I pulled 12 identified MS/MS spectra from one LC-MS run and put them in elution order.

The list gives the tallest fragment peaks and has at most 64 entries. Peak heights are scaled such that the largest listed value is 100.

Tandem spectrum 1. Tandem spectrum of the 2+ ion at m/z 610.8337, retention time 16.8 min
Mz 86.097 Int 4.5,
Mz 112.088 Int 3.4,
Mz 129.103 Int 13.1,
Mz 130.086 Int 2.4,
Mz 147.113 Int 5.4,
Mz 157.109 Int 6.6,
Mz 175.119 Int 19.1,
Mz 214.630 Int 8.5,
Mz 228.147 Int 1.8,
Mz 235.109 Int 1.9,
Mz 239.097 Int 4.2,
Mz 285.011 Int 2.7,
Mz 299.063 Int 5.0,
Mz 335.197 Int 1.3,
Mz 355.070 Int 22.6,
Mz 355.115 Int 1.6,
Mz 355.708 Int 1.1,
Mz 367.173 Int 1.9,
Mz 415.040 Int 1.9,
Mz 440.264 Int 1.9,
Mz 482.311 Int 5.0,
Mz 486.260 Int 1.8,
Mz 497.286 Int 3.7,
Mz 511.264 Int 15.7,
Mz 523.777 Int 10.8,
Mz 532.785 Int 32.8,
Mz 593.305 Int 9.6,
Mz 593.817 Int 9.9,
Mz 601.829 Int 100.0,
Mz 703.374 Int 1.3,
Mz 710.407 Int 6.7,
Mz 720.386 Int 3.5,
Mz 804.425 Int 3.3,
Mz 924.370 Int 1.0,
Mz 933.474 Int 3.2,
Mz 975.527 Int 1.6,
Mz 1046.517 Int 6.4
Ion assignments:
175.119	y1 +R
440.264	y4 +PPA
497.286	y5 +G
710.407	y7 +GR
355.708	y7^2
532.785	y11^2
228.147	b2 +RA
511.264	b5 +PAD
523.777	b11^2
157.109	y1-18
601.829	parent-18^2
112.088	immonium R-17
Best candidate: RAPADGRGPPAR
Est. probability: 0.99
Error: -0.5 ppm
Intensity explained: 62%
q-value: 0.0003
Source protein: Protein Shroom3 (Shroom3, Q9QXN0)

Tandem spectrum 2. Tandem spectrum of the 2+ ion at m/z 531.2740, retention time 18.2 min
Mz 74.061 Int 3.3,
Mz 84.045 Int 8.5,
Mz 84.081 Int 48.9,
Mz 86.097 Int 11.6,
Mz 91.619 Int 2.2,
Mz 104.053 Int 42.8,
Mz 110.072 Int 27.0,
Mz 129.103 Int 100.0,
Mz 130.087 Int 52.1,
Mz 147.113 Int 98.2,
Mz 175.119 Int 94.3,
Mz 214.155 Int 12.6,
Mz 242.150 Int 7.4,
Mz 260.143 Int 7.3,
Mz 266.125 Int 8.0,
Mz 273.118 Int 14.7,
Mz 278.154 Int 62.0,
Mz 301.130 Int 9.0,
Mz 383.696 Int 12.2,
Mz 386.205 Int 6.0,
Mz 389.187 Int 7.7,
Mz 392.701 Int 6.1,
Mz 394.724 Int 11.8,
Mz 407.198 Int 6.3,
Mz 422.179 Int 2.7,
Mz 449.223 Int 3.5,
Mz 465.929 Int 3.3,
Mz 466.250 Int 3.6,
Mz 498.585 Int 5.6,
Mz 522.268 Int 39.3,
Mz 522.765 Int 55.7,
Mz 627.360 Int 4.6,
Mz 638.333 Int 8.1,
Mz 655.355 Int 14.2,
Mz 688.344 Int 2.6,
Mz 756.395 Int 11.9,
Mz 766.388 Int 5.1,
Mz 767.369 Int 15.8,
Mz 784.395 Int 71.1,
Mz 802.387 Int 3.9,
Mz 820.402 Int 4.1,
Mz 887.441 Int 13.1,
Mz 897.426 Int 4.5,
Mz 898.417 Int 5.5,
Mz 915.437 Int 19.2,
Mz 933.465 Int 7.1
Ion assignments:
147.113	y1 +K
278.154	y2 +M
407.198	y3 +E
820.402	y6 +RQE
242.150	b2 +QI
655.355	b5 +RQE
784.395	b6 +E
392.701	b6^2
915.437	b7 +M
129.103	y1-18
130.087	y1-17
260.143	y2-18
389.187	y3-18
802.387	y6-18
638.333	b5-17
766.388	b6-18
767.369	b6-17
383.696	b6-18^2
897.426	b7-18
898.417	b7-17
214.155	a2
627.360	a5
887.441	a7
522.268	parent-18^2
522.765	parent-17^2
84.045	immonium E-18
84.081	immonium K-17
86.097	immonium L/I
104.053	immonium M
Best candidate: QIRQEEMK
Est. probability: 0.99
Error: -0.1 ppm
Intensity explained: 78%
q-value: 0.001
Source protein: Kinesin-like protein KIF20A (Kif20a, P97329)

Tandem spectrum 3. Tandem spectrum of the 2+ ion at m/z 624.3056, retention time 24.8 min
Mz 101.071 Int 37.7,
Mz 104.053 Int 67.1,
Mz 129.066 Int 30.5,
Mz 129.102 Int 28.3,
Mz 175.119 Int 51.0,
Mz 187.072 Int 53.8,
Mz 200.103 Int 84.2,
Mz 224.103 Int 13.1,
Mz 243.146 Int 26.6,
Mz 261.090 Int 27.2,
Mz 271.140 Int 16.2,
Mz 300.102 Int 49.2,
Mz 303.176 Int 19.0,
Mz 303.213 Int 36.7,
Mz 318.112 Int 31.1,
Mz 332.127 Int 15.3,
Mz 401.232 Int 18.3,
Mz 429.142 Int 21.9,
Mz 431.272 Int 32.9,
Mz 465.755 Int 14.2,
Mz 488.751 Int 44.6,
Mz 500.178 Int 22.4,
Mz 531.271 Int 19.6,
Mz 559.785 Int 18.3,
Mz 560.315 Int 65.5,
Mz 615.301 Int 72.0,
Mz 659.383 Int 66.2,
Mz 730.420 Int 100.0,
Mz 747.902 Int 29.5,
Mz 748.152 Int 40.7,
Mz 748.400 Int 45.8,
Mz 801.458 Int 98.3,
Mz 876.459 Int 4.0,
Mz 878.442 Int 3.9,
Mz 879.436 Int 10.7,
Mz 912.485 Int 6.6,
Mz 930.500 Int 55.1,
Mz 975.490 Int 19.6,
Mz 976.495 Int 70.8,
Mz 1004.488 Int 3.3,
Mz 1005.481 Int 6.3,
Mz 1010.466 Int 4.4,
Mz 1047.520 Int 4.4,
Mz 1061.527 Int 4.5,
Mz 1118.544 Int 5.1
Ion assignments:
175.119	y1 +R
303.176	y2 +Q
431.272	y3 +K
560.315	y4 +E
659.383	y5 +V
730.420	y6 +A
801.458	y7 +A
401.232	y7^2
930.500	y8 +E
465.755	y8^2
531.271	y9^2 +M
559.785	y10^2 +G
187.072	b2 +EG
318.112	b3 +M
912.485	y8-18
300.102	b3-18
429.142	b4-18
500.178	b5-18
615.301	parent-18^2
261.090	internal ME
332.127	internal MEA
101.071	immonium Q
104.053	immonium M
Best candidate: EGMEAAVEKQR
Est. probability: 0.99
Error: -0.8 ppm
Intensity explained: 64%
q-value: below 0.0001
Source protein: 5'-3' exoribonuclease 2 (Xrn2, Q9DBR1)

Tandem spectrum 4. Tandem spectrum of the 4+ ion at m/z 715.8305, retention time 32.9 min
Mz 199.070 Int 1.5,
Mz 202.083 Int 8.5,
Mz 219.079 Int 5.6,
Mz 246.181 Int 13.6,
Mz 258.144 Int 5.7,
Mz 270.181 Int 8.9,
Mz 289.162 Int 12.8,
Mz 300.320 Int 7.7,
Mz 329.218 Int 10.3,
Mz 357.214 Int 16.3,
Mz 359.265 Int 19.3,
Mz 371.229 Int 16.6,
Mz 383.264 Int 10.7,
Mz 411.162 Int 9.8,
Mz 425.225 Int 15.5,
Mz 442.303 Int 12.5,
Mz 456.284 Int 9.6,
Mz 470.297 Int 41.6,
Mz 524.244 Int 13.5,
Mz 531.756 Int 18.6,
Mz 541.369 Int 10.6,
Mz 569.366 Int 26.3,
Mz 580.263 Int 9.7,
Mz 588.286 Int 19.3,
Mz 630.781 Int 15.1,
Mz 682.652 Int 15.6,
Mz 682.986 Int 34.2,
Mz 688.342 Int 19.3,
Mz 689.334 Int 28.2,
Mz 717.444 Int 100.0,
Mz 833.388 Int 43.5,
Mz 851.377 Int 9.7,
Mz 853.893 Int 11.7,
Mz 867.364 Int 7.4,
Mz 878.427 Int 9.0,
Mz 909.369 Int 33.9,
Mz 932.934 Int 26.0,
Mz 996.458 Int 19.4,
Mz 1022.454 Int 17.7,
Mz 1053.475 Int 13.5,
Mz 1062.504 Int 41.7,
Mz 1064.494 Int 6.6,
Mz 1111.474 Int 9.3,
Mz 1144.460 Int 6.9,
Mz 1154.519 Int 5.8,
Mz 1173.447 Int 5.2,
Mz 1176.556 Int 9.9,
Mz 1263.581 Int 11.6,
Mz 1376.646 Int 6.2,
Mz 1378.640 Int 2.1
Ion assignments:
878.427	y7
1062.504	y9 +PS
531.756	y9^2
1176.556	y10 +N
1263.581	y11 +S
1376.646	y12 +L
853.893	y15^2 +NSE
932.934	y17^2 +GT
425.225	b4
588.286	b5 +Y
689.334	b6 +T
833.388	b8 +SG
996.458	b9 +Y
1053.475	b10 +G
1154.519	b11 +T
580.263	y10-17^2
Best candidate: RGPNYTSGYGTNSELSNPSETESERK
Est. probability: 0.90
Error: +0.8 ppm
Intensity explained: 35%
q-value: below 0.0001
Source protein: RNA-binding protein FXR1 (Fxr1, Q61584)

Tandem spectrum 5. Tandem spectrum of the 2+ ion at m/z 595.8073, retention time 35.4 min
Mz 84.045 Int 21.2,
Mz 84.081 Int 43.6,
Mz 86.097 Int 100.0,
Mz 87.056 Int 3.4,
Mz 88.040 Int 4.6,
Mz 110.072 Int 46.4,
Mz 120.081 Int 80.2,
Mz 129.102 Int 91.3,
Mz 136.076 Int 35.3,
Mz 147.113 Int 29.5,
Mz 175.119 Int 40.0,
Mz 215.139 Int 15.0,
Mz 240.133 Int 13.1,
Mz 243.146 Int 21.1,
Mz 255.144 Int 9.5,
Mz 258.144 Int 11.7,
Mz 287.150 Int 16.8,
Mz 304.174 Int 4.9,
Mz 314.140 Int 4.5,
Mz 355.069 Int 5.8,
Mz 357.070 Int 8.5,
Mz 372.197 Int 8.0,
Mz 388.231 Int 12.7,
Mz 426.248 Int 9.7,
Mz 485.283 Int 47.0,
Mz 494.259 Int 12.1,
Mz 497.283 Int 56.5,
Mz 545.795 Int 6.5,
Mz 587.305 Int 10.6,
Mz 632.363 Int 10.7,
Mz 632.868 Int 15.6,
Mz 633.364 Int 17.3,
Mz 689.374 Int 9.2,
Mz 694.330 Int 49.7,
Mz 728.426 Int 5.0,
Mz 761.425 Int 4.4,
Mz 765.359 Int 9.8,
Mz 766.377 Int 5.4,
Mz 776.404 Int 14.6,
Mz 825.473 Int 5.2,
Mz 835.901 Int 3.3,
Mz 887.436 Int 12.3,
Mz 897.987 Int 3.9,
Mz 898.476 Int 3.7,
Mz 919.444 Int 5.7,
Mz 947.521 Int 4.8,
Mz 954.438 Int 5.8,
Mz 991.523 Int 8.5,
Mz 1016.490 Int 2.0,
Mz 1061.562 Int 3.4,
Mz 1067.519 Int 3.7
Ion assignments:
175.119	y1 +R
426.248	y4 +PGP
497.283	y5 +A
887.436	y8 +FQD
304.174	b2 +FR
694.330	b5 +FQD
765.359	b6 +A
919.444	b8 +PG
1016.490	b9 +P
255.144	y2-17
287.150	b2-17
84.045	immonium Q-17
88.040	immonium D
120.081	immonium F
Best candidate: FRFQDAPGPR
Est. probability: 0.99
Error: +0.7 ppm
Intensity explained: 33%
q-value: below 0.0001

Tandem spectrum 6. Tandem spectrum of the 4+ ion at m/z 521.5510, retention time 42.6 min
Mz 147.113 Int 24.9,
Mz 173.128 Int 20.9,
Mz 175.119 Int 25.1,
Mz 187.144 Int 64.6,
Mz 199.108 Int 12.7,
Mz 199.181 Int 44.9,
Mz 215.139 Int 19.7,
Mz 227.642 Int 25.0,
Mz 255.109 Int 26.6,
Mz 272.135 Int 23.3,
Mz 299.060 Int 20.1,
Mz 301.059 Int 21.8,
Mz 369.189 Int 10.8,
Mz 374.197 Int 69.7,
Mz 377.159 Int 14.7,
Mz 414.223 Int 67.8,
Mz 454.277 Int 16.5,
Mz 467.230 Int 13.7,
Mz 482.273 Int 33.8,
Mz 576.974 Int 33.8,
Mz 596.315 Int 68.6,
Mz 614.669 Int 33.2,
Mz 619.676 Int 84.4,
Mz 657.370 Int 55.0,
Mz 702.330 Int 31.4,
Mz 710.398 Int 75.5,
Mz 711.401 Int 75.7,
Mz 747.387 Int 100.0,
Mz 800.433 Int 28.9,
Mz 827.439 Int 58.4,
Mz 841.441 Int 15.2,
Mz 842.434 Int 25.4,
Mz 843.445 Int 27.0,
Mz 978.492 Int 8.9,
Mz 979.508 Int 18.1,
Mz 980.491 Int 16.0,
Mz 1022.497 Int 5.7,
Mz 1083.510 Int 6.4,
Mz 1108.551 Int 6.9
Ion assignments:
147.113	y1 +K
800.433	y13^2
619.676	y15^3 +TR
657.370	y16^3 +I
827.439	b7
414.223	b7^2
841.441	b14^2
711.401	b12-17^2
199.181	a2
Best candidate: IITRPMDLQTLRENVRK
Est. probability: 0.90
Error: +0.8 ppm
Intensity explained: 34%
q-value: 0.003
Source protein: Transcription initiation factor TFIID subunit 1 (Taf1, Q80UV9)
Probable second peptide in the scan: DRPINFTQQHMPYFRK, charge 4, m/z 520.26; its peaks: b2 272.135, b3 369.189, b4 482.273, b5 596.315, y5 710.398, y7 978.492

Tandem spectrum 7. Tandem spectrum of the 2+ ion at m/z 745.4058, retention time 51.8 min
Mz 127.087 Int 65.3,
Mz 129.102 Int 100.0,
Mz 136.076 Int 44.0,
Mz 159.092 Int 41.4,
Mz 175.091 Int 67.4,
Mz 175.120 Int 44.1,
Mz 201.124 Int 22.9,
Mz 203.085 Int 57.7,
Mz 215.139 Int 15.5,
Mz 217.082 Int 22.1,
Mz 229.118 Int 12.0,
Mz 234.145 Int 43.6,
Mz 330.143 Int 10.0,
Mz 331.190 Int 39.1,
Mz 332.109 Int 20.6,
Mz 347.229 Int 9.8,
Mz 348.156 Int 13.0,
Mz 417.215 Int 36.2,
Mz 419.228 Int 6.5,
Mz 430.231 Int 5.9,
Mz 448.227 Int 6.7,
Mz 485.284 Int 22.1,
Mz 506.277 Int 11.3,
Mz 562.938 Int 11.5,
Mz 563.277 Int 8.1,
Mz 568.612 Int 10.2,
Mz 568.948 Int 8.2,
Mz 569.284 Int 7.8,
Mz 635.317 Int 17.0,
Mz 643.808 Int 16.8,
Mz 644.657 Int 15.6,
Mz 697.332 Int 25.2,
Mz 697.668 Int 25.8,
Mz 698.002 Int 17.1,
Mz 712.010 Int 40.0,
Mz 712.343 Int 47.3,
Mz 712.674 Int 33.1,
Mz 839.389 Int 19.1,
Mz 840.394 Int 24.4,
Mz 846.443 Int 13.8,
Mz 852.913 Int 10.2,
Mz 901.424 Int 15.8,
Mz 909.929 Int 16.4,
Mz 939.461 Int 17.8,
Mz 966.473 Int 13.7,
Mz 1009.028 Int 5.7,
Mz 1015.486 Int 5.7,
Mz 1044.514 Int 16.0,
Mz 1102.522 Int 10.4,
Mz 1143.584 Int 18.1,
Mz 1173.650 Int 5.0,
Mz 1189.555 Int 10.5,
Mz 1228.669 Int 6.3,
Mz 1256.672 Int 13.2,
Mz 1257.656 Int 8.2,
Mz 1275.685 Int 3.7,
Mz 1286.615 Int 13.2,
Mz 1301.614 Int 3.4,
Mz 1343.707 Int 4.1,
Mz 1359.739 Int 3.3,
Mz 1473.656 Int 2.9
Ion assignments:
234.145	y2 +SK
347.229	y3 +I
1275.685	y11
215.139	b2 +TL
417.215	b4 +AM
1044.514	b9
1143.584	b10 +V
1256.672	b11 +I
1343.707	b12 +S
129.102	y1-18
1257.656	y11-18
1228.669	a11
Best candidate: TLAMNRLDEVISK
Est. probability: 0.90
Error: +0.0 ppm
Intensity explained: 22%
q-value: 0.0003
Source protein: Death domain-associated protein 6 (Daxx, O35613)

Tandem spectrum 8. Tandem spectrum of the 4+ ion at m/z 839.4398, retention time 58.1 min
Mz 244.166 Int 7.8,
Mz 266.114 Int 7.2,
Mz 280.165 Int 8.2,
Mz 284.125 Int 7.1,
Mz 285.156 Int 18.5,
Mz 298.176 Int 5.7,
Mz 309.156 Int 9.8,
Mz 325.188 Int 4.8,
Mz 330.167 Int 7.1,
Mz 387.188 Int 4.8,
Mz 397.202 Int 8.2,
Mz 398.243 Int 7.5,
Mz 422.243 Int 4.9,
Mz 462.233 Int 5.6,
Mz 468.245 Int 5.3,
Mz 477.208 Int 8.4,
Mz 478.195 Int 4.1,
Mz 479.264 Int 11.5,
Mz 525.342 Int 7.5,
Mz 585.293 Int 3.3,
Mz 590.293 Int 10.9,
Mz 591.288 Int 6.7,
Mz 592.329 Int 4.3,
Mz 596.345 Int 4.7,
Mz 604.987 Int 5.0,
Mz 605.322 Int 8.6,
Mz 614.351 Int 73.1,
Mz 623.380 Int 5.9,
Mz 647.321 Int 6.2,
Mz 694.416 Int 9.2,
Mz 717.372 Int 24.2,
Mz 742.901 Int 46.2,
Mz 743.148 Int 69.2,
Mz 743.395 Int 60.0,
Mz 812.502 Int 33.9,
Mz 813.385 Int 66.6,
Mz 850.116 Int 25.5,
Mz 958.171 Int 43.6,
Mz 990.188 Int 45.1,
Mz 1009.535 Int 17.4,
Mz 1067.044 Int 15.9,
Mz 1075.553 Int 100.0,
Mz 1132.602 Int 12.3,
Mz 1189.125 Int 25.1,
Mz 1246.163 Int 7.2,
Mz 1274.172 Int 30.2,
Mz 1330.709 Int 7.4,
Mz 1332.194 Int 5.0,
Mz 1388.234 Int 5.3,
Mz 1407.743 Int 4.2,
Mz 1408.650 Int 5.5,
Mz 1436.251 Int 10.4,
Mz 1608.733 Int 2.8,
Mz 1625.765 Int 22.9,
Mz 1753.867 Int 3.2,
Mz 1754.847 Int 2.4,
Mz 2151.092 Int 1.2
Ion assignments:
1625.765	y15
813.385	y15^2
1753.867	y16 +K
585.293	y16^3
647.321	y18^3 +SV
1075.553	y20^2 +PL
717.372	y20^3
1189.125	y22^2 +NL
1274.172	y24^2 +GI
1330.709	y25^2 +L
1436.251	y27^2 +PN
990.188	y28^3 +P
330.167	b3 +SIE
387.188	b4 +G
1608.733	y15-17
1067.044	y20-17^2
266.114	internal EGP-18
280.165	internal PLS-18
284.125	internal EGP
285.156	internal NLG
298.176	internal PLS
309.156	internal PPN
325.188	internal PNL
398.243	internal NLGI
422.243	internal PPNL
479.264	internal PPNLG
525.342	internal PLSVK
Best candidate: SIEGPPNLGINLPLSVKPATQNSANHSREDAK
Est. probability: 0.90
Error: -0.8 ppm
Intensity explained: 48%
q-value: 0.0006
Source protein: Zinc finger protein 532 (Zfp532, S4R2I9)

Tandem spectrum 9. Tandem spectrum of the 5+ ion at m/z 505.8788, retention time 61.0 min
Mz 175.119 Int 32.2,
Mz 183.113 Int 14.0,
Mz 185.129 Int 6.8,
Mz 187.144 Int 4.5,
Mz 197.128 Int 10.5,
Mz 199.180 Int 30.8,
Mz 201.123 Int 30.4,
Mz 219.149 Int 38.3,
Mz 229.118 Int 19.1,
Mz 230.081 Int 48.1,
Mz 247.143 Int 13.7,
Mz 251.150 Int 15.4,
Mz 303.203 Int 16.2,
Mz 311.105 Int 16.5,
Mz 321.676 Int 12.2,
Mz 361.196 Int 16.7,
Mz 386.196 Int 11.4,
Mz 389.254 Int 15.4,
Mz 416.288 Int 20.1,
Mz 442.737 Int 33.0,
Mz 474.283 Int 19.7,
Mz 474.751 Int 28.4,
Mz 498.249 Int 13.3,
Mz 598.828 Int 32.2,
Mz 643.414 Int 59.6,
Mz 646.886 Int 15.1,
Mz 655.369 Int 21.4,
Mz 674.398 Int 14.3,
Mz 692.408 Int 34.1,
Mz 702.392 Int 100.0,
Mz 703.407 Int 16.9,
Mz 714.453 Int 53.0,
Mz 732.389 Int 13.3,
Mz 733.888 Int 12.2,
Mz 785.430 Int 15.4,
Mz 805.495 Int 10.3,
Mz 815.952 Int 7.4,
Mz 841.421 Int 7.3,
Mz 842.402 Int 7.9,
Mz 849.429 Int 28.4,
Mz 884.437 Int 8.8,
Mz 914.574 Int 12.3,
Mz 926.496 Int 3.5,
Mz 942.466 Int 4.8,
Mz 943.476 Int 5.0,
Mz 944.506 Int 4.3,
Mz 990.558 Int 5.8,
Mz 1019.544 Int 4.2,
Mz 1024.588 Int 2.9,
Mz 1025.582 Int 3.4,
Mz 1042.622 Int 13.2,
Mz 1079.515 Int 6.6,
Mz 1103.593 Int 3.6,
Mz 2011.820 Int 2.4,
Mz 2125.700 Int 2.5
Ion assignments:
175.119	y1 +R
321.676	y5^2
386.196	y6^2 +E
442.737	y7^2 +I
598.828	y10^2 +ALQ
655.369	y11^2 +L
815.952	y14^2 +AHL
247.143	b2 +FV
732.389	b19^3
498.249	y8-17^2
703.407	y12-17^2
474.751	b8-18^2
219.149	a2
Best candidate: FVEVYKEAHLLALQIESHSRR
Est. probability: 0.90
Error: +1.0 ppm
Intensity explained: 27%
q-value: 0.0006
Source protein: G2 and S phase-expressed protein 1 (Gtse1, Q8R080)

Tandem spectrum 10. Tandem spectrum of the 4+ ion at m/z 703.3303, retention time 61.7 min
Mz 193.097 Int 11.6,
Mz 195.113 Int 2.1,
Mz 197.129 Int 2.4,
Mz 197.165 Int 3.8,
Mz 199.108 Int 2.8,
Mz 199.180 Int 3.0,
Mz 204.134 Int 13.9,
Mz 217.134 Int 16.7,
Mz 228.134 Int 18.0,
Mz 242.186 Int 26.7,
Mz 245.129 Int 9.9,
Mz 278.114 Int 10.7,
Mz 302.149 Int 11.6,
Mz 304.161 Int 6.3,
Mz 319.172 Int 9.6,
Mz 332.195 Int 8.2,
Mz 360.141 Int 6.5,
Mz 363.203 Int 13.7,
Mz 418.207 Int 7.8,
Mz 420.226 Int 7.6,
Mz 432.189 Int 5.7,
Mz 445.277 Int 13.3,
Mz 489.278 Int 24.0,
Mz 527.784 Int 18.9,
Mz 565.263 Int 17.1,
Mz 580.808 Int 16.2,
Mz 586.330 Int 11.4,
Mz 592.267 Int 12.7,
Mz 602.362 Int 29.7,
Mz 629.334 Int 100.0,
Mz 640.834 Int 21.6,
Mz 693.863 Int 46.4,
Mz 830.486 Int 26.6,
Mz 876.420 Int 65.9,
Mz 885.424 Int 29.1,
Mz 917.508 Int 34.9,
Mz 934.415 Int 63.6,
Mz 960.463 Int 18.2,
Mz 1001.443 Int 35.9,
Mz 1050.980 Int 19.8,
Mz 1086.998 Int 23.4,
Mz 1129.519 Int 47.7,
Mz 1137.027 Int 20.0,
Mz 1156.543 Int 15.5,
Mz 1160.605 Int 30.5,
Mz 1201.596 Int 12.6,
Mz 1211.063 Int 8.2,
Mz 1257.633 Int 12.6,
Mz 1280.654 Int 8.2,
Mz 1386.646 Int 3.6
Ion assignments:
304.161	y2 +ER
1129.519	y9
565.263	y9^2
1386.646	y11 +EK
1001.443	y16^2
1050.980	y17^2 +V
1137.027	y19^2 +TA
228.134	b3 +LGG
Best candidate: LGGYFTAVYADEHEKPPLMEEEER
Est. probability: 0.90
Error: +0.6 ppm
Intensity explained: 17%
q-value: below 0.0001

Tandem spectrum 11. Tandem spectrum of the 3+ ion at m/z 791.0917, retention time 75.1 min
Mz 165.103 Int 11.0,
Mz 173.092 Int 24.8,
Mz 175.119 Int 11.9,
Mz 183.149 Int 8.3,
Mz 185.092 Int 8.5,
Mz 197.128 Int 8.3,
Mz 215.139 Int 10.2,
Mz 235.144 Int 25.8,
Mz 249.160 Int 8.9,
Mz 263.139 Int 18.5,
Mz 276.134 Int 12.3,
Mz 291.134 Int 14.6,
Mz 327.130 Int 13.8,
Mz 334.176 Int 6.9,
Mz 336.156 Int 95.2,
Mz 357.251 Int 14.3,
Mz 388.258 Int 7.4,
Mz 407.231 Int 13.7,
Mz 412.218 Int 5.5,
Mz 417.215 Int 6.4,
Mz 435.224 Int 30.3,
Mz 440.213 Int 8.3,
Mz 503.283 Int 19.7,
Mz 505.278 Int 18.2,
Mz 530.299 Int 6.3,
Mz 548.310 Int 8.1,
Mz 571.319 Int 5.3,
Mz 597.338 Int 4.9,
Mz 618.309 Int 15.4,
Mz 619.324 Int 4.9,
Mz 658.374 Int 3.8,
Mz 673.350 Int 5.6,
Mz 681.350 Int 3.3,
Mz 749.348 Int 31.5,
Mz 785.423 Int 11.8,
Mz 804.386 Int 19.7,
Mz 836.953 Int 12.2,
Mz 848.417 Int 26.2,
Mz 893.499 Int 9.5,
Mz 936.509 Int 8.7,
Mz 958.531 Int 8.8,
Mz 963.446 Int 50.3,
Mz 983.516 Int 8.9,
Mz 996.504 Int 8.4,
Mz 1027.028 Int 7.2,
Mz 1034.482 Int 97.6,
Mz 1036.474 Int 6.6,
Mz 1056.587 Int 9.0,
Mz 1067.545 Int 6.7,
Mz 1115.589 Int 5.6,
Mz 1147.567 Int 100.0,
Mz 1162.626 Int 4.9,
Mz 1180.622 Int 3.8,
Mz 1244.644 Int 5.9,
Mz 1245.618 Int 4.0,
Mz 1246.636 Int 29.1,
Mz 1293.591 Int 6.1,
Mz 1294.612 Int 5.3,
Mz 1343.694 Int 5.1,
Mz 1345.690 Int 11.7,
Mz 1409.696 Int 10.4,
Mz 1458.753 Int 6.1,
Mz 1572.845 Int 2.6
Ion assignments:
357.251	y3 +PLK
658.374	y6 +ATE
1115.589	y10
1244.644	y11 +E
1345.690	y12 +T
673.350	y12^2
1458.753	y13 +L
836.953	y15^2 +TL
893.499	y16^2 +L
327.130	b3-17
440.213	b4-17
681.350	b6-18
785.423	parent-17^3
Best candidate: QTNLELTLLTEEEKAATEPLK
Est. probability: 0.90
Error: +0.1 ppm
Intensity explained: 11%
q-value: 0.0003
Source protein: SKA complex subunit 2 (Ska2, Q9CR46)
Probable second peptide in the scan: TAYVLADVMDDQLK, charge 2, m/z 791.40; its peaks: b2 173.092, b3 336.156, y3 388.258, b4 435.224, y4 503.283, b5 548.310, y5 618.309, y6 749.348, y7 848.417, y8 963.446, y9 1034.482, y10 1147.567, y11 1246.636, y12 1409.696

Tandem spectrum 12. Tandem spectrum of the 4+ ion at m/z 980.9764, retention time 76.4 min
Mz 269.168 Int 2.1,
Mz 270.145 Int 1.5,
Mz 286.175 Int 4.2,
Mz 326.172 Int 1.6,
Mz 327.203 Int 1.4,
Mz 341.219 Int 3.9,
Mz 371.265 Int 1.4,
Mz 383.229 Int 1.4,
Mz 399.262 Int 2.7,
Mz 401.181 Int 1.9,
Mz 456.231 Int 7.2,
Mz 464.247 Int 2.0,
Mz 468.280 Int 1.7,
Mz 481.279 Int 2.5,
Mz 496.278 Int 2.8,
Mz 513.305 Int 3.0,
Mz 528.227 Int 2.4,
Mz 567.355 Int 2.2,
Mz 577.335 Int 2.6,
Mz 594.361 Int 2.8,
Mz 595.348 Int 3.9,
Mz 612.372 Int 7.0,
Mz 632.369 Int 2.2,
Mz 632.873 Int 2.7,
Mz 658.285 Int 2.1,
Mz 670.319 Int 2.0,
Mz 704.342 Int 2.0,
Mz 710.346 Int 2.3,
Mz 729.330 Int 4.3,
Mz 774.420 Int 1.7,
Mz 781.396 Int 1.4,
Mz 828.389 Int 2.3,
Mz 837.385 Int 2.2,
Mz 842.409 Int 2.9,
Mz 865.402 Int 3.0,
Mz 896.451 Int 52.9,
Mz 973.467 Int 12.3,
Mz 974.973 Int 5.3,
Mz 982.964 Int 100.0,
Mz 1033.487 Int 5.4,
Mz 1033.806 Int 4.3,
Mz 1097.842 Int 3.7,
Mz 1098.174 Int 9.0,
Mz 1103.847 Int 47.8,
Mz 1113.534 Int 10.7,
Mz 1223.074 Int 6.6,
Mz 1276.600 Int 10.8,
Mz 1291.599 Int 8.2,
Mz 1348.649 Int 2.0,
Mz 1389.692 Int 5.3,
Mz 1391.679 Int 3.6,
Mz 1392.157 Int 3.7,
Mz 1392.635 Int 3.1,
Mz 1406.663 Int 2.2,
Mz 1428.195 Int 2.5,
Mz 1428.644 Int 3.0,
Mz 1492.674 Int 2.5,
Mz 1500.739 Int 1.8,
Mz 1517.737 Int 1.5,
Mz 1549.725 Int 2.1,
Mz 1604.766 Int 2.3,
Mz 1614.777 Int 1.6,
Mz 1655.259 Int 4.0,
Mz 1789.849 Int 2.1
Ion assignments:
456.231	y4
658.285	y6 +SD
729.330	y7 +A
842.409	y8 +L
1614.777	y15
865.402	y16^2 +D
1223.074	y23^2
1291.599	y24^2 +H
1391.679	y26^2 +SI
1492.674	y28^2 +SD
1655.259	y31^2 +PDL
1103.847	y31^3
286.175	b3 +ATL
399.262	b4 +L
513.305	b5 +N
612.372	b6 +V
496.278	b5-17
594.361	b6-18
595.348	b6-17
371.265	a4
326.172	internal PDL
327.203	internal LNV
341.219	internal LLN
401.181	internal ERD
528.227	internal PDLSD
Best candidate: ATLLNVPDLSDSIHSANASERDDISEIQSLASDHSGR
Est. probability: 0.90
Error: -0.5 ppm
Intensity explained: 32%
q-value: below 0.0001
Source protein: Tight junction protein 1 (Tjp1, P39447)

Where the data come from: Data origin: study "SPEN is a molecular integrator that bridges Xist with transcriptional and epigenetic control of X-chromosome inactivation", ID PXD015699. Taxonomy: Mus musculus. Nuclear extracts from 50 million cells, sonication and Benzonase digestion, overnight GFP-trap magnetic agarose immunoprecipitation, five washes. Experimental condition: material: nuclear extract; extract: GFP-trap immunoprecipitate. Peptides were generated by digestion with trypsin. MS/MS on Q Exactive HF-X, fragmentation by HCD.